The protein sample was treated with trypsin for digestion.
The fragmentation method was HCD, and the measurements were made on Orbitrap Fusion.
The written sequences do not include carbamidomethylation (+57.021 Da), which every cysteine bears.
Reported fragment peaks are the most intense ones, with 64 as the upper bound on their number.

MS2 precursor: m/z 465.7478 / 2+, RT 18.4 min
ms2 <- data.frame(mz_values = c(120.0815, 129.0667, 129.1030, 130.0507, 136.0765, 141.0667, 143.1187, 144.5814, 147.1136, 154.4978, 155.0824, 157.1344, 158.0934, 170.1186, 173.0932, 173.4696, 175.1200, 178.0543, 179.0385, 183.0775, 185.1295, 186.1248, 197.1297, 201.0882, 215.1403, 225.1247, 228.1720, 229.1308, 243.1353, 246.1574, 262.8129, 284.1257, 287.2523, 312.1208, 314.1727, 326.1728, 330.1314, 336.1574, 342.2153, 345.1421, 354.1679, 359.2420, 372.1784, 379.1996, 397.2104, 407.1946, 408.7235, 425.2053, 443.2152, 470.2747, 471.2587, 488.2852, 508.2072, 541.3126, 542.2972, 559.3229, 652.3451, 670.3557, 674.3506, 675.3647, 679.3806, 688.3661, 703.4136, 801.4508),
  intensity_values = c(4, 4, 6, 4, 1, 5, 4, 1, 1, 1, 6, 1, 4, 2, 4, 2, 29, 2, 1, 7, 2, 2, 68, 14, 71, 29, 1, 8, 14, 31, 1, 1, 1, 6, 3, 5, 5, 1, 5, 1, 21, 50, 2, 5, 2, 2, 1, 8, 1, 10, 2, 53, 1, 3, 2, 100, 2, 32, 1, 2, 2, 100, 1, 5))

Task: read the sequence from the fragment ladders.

The 2+ precursor at m/z 465.7478 corresponds to a neutral mass of 929.481 Da.

The y series goes from the C-terminus, and its starting value is water plus a proton (19.018):
y1 175.1200: +156.1022 = R
y2 246.1574: +71.0374 = A
y3 359.2420: +113.0846 = L/I
y4 488.2852: +129.0432 = E
y5 559.3229: +71.0377 = A
y6 688.3661: +129.0432 = E
y7 801.4508: +113.0847 = L/I
From the final y ion to the whole peptide (MH+): 129.04 = E

b series read N-terminus first; origin at a proton (1.007):
b2 243.1353: +242.1280 = perhaps E + L/I, or K + N (order unknown)
b3 372.1784: +129.0431 = E
b4 443.2152: +71.0368 = A

Assigned peptide ELEAELAR, theoretical mass 929.482 Da. These steps cannot tell L from I.

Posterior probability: 99%
Fragment ions:
mz,ion
688.3661,y6
559.3229,y5
215.1403,a2
488.2852,y4
359.2420,y3
670.3557,y6-18
246.1574,y2
175.1200,y1
225.1247,b2-18
354.1679,b3-18
243.1353,b2
201.0882,int(EA)
470.2747,y4-18
425.2053,b4-18
229.1308,y2-17
183.0775,int(EA-18)
312.1208,int(EAE-18)
801.4508,y7
342.2153,y3-17
330.1314,int(EAE)
173.0932,int(EA-28)
158.0934,y1-17
314.1727,int(LEA)
541.3126,y5-18
542.2972,y5-17
372.1784,b3
185.1295,int(LA)
471.2587,y4-17
443.2152,b4
157.1344,int(LA-28)